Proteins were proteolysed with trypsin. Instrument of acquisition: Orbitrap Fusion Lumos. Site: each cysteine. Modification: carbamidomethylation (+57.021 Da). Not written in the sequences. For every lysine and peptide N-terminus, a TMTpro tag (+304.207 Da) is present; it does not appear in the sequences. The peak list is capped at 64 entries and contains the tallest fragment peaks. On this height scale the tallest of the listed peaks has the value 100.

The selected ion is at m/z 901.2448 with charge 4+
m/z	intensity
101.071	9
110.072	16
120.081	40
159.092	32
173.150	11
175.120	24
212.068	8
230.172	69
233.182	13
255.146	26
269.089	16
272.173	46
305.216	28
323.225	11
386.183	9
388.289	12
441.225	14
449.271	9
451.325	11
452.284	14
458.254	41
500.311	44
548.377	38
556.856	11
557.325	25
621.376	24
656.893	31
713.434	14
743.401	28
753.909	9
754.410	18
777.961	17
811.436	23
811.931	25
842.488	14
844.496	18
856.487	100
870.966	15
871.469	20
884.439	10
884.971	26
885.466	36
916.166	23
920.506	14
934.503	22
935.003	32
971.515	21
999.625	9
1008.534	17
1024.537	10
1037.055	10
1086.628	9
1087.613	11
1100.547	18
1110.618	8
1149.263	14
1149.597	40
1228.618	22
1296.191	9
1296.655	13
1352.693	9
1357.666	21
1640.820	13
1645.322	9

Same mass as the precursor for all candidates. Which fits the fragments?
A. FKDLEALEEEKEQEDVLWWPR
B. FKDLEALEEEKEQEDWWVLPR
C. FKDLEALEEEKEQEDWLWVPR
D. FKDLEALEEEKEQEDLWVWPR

Choice D, FKDLEALEEEKEQEDLWVWPR. Matched b and y ions by option: 19 for A, 18 for B, 19 for C and 21 for D.

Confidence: 99%
Fragment annotation:
m/z 175.120: y1
m/z 272.173: y2
m/z 458.254: y3
m/z 557.325: y4
m/z 743.401: y5
m/z 856.487: y6
m/z 971.515: y7
m/z 1100.547: y8
m/z 1228.618: y9
m/z 1357.666: y10
m/z 1024.537: y13++
m/z 452.284: b1
m/z 999.625: b3
m/z 500.311: b3++
m/z 556.856: b4++
m/z 621.376: b5++
m/z 656.893: b6++
m/z 713.434: b7++
m/z 777.961: b8++
m/z 842.488: b9++
m/z 916.166: b15+++
m/z 255.146: y2-NH3
m/z 441.225: y3-NH3
m/z 101.071: Q immonium
m/z 120.081: F immonium
m/z 159.092: W immonium
m/z 305.216: intact tag